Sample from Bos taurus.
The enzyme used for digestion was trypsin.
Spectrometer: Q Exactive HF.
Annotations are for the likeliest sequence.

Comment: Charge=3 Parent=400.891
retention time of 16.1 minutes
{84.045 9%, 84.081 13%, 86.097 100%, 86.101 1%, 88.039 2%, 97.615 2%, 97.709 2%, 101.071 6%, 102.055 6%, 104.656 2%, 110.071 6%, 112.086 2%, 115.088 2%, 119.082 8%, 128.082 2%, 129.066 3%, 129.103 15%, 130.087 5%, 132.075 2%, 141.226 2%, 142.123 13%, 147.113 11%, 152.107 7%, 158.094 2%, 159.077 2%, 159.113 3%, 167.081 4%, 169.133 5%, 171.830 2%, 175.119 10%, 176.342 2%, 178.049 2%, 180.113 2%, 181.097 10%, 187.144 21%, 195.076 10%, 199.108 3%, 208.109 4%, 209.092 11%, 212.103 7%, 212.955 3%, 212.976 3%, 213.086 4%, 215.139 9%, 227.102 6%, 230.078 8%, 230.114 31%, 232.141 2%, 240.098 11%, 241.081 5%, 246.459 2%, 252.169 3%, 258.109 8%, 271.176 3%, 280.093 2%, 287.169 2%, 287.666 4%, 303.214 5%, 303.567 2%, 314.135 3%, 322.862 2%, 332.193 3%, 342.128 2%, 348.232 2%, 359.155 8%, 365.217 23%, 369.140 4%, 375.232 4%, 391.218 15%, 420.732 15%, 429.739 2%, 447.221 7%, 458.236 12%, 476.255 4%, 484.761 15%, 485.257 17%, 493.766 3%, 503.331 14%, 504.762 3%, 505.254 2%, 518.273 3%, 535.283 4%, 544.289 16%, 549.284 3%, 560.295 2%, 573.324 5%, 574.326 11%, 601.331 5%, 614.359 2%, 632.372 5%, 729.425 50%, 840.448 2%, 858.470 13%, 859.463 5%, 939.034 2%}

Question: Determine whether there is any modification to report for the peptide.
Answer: No, none.

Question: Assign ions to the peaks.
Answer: y1 +K = 147.113, y2 +R = 303.214, y4 +SI = 503.331, y4^2 = 252.169, y5 +E = 632.372, y6 +P = 729.425, y6^2 = 365.217, y7 +E = 858.470, y7^2 = 429.739, y8^2 +Q = 493.766, y9^2 +T = 544.289, b2 +LT = 215.139, y1-18 = 129.103, y1-17 = 130.087, y5-18 = 614.359, y7-18^2 = 420.732, y8-18^2 = 484.761, y8-17^2 = 485.257, y9-18^2 = 535.283, a2 = 187.144, EP-28 internal = 199.108, EP-18 internal = 209.092, TQ-18 internal = 212.103, EP internal = 227.102, TQ internal = 230.114, QE-18 internal = 240.098, QE internal = 258.109, PES internal = 314.135, TQE internal = 359.155, Imm-E-18 = 84.045, Imm-K-17 = 84.081, Imm-L/I = 86.097, Imm-Q = 101.071, Imm-E = 102.055, Imm-R-17 = 112.086

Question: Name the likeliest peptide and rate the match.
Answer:
1) LTQEPESIRK (prob. 0.99)

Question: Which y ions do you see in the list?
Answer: y1, y2, y4, y5, y6, y7, y8 and y9.